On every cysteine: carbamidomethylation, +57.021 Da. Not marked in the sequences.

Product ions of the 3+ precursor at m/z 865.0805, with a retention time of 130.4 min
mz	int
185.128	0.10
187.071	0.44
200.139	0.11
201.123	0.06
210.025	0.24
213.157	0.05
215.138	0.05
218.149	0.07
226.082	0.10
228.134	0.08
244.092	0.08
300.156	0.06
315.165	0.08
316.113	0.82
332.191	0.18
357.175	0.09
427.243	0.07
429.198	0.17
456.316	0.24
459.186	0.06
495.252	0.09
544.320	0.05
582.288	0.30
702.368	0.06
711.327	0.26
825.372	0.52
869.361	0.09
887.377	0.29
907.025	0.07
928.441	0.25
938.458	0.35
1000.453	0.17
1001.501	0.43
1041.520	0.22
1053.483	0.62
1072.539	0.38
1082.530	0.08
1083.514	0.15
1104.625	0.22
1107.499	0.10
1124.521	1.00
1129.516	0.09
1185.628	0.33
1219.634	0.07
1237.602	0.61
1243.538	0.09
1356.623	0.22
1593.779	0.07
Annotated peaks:
  218.149 y2
  332.191 y3
  495.252 y4
  582.288 y5
  711.327 y6
  825.372 y7
  938.458 y8
  1053.483 y9
  1124.521 y10
  1237.602 y11
  1593.779 y14
  187.071 b2
  316.113 b3
  429.198 b4
  887.377 b9
  1000.453 b10
  1243.538 b12
  1356.623 b13
  200.139 y2-H2O
  201.123 y2-NH3
  315.165 y3-NH3
  1107.499 y10-NH3
  869.361 b9-H2O
  185.128 internal AI
  226.082 internal EN-H2O
  228.134 internal NL
  244.092 internal EN
  300.156 internal ELG
  357.175 internal IEN
Best match: DAELGDSQAIENLLADLNESYNAK - secure
Modifications: none | Formula: C109H173N29O44 | Calculated monoisotopic mass: 2592.2191 Da | Measured neutral mass: 2592.220 Da | Stretches of unproven order: D1-A2, G5-A9, E11-N12, A23-K24

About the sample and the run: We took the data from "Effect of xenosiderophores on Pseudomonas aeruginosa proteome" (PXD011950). Organism of origin: Pseudomonas aeruginosa PAO1. The sample: strain: PAO1; material: cell lysate; medium: iron-starvation medium. Enzyme used for proteolysis: trypsin. Recorded on Q Exactive.